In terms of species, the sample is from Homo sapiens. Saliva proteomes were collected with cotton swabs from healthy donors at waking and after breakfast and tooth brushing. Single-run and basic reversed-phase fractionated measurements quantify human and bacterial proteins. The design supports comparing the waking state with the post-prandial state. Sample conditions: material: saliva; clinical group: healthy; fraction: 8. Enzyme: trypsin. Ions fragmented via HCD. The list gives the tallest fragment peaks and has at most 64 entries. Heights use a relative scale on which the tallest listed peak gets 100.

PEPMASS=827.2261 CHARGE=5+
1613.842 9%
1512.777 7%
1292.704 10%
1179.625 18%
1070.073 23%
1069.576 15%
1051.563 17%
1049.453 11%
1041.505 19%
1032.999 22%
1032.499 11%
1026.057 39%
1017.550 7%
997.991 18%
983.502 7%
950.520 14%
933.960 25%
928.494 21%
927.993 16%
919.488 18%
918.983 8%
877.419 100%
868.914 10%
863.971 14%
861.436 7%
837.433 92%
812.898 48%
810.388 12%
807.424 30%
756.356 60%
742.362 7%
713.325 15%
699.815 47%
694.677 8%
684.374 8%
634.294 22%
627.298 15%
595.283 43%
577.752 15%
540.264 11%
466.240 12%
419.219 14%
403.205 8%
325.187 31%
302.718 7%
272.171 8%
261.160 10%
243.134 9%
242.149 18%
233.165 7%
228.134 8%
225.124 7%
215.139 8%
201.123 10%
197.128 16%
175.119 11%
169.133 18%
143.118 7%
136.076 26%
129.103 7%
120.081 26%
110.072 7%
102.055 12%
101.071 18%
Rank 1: SPTHLNHDHDIMLLELQSPVQLTGYIQTLPLSHNNR
P(correct): 99%
Other candidates: none found
Modified residues: none | Formula: C181H287N53O56S | Precursor error: -0.5 ppm | Explained intensity: 85% | Cleavages seen: 21 of 35 | Source protein: Kallikrein-13 (KLK13, Q9UKR3) | Position in protein: 115-150 | Precursor neutral mass: 4131.094 Da | Residues the ladder does not order: S1-D10, P19-V20, T23-Y25, P30-L31
Ion assignments: y1 at 175.119, y3 at 403.205, y4 at 540.264, y5 at 627.298, y7 at 837.433, y7++ at 419.219, y8 at 950.520, y9 at 1051.563, y10 at 1179.625, y11 at 1292.704, y14 at 1613.842, y14++ at 807.424, y15++ at 863.971, y16++ at 927.993, y18++ at 1026.057, y18+++ at 684.374, y19++ at 1069.576, b10++ at 577.752, b11++ at 634.294, b12++ at 699.815, b13++ at 756.356, b14++ at 812.898, b15++ at 877.419, b16++ at 933.960, b17++ at 997.991, b18++ at 1041.505, b18+++ at 694.677, y16-H2O++ at 918.983, y16-NH3++ at 919.488, y18-NH3++ at 1017.550, b15-NH3++ at 868.914, b18-H2O++ at 1032.499, b18-NH3++ at 1032.999, internal PV-CO at 169.133, internal PV at 197.128, internal LS at 201.123, internal LT at 215.139, internal LE-H2O at 225.124, internal LN at 228.134, internal LQ at 242.149, internal LE at 243.134, internal PVQ at 325.187, internal THLN at 466.240, imm(Q) at 101.071, imm(E) at 102.055, imm(H) at 110.072, imm(Y) at 136.076, y16++ 13C at 928.494, y19++ 13C at 1070.073